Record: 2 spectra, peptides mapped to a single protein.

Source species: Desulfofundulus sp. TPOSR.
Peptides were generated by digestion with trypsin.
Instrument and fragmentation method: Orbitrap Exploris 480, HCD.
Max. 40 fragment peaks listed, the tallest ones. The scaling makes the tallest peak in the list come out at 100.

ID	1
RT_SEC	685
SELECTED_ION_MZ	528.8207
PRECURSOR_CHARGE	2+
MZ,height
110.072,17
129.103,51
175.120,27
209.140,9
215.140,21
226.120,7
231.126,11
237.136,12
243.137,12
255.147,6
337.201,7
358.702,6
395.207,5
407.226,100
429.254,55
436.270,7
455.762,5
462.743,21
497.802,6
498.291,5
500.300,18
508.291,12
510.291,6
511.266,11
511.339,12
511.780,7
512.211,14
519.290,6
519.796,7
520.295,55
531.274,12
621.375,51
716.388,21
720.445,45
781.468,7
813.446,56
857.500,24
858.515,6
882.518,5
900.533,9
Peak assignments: y1 +R (175.12); y3 +YG (395.21); y4 +L (508.29); y5 +I (621.38); y6 +V (720.45); y7 +H (857.50); y7²⁺ (429.25); b3 +AKH (337.20); b4 +V (436.27); b8 (882.52); H immonium (110.07)
Interpretation: AKHVILYGR
Certainty: confident

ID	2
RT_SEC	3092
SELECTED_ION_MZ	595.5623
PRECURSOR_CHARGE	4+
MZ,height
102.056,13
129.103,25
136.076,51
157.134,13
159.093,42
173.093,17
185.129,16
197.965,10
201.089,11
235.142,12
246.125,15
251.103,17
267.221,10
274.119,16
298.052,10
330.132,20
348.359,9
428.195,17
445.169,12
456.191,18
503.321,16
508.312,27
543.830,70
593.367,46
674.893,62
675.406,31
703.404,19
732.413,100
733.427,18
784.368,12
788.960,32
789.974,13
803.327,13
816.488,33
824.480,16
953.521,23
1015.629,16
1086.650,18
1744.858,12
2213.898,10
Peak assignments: y4 (503.32); y6 +AE (703.40); y6³⁺ (235.14); y7 +L (816.49); y9 +AK (1015.63); y9²⁺ (508.31); y10 +A (1086.65); y10²⁺ (543.83); y11²⁺ +V (593.37); y12²⁺ +Y (674.89); y13²⁺ +D (732.41); y14²⁺ +L (788.96); y15²⁺ +A (824.48); y17²⁺ +EE (953.52); b2 +EA (201.09); b7 (803.33); y1-H2O (129.10); b4-H2O (456.19); a1 (102.06); a2 (173.09); internal-AL-CO (157.13); internal-AL (185.13); internal-SW-CO (246.13); internal-SW (274.12); internal-EEA (330.13); Y immonium (136.08); W immonium (159.09)
Interpretation: EASWEEALDYVAAKLAEVKEK
Certainty: confident

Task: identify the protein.
Thiosulfate reductase / polysulfide reductase chain A (SAMN02745219_00144, A0A1M6AHT1, Desulfofundulus thermosubterraneus).

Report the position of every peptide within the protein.
EASWEEALDYVAAKLAEVKEK (76-96), AKHVILYGR (160-168).

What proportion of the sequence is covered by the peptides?
4% of the protein: 30 of 694 residues.